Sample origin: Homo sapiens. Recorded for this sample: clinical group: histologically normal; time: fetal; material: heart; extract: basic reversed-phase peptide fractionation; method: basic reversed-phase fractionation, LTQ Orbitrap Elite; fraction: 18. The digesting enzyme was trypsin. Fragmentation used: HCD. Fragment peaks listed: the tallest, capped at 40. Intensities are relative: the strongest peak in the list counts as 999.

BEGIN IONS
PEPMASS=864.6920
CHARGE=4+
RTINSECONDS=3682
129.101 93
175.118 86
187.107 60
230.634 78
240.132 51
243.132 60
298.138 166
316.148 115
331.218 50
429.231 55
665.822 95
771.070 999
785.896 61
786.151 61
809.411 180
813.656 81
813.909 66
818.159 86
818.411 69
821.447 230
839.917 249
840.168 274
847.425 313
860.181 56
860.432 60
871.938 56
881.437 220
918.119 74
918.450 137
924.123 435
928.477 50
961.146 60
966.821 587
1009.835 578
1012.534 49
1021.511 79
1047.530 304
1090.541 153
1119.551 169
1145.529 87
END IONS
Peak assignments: {"y1 +R": 175.118, "y2 +R": 331.218, "y3++ +E": 230.634, "y11++": 665.822, "y15++": 871.938, "y16++ +I": 928.477, "y18++ +GE": 1021.511, "y20+++ +LR": 771.070, "y21+++ +D": 809.411, "y23+++ +TD": 881.437, "y24+++ +Q": 924.123, "y25+++ +K": 966.821, "y26+++ +E": 1009.835, "y27+++ +L": 1047.530, "y27++++": 785.896, "y28+++ +E": 1090.541, "y28++++": 818.159, "y29+++ +S": 1119.551, "y29++++": 839.917, "b2 +VS": 187.107, "b3 +E": 316.148, "b4 +L": 429.231, "b10": 1145.529, "b26+++": 961.146, "b3-H2O": 298.138, "precursor-H2O++++": 860.181, "precursor-NH3++++": 860.432, "internal-EL": 243.132, "y27++++ 13C": 786.151, "y28++++ 13C": 818.411, "y29++++ 13C": 840.168}
Putative peptide: VSELEKQTDDLRGEIAVLEATVQNNQDERR
Match confidence: firm, 99%
Chemical formula: C142H239N45O55; Calculated monoisotopic mass: 3454.7288 Da; Mass error: +2.9 ppm; Intensity explained: 84%; Backbone bonds with an ion: 17 of 29; Organism: Homo sapiens